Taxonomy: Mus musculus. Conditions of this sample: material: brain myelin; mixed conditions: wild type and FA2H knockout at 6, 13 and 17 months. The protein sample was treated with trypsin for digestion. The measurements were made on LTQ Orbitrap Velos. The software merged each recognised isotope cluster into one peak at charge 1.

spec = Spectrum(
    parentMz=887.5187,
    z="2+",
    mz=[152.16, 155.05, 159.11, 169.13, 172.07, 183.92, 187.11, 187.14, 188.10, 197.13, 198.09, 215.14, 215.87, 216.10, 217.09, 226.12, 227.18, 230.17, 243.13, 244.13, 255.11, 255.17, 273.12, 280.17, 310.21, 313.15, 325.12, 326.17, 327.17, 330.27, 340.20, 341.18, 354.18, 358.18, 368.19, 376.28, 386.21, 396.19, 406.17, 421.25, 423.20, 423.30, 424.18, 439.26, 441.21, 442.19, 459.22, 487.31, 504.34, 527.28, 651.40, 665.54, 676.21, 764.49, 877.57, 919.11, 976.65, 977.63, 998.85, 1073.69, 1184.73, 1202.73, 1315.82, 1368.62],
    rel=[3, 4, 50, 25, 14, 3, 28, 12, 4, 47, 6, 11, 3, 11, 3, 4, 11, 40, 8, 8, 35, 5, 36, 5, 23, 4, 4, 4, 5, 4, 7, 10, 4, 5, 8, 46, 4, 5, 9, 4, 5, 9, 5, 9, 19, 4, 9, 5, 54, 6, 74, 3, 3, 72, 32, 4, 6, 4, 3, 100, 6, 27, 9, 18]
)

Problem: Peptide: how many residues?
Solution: The peptide has 14 residues.

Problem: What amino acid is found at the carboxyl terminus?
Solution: Lysine (K)

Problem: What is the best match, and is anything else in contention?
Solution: SVGNTIEPVILFQK[+229.1629]
Estimated confidence: 99%
Also possible: nothing close

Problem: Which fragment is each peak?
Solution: 159.11 (a2); 169.13 (int(PV-CO)); 172.07 (int(GN)); 187.11 (b2); 187.14 (int(TI-CO)); 188.10 (int(NT-CO)); 197.13 (int(PV)); 198.09 (int(NT-H2O)); 215.14 (int(TI)); 216.10 (int(NT)); 226.12 (b3-H2O); 227.18 (int(IL)); 230.17 (whole tag); 243.13 (int(IE)); 244.13 (b3); 255.11 (int(GNT-H2O)); 273.12 (int(GNT)); 310.21 (int(PVI)); 326.17 (int(EPV)); 358.18 (b4); 376.28 (y1); 423.30 (int(PVIL)); 439.26 (int(IEPV)); 441.21 (b5-H2O); 459.22 (b5); 487.31 (y2-NH3); 504.34 (y2); 651.40 (y3); 764.49 (y4); 877.57 (y5); 976.65 (y6); 1073.69 (y7); 1184.73 (y8-H2O); 1202.73 (y8); 1315.82 (y9)

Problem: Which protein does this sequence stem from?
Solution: Microtubule-associated protein 1B (Map1b, P14873), residues 401 to 414.

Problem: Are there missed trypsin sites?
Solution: None were missed.

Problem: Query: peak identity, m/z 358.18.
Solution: The peak at m/z 358.18 is b4: the first 4 residues (SVGN), charge 1+.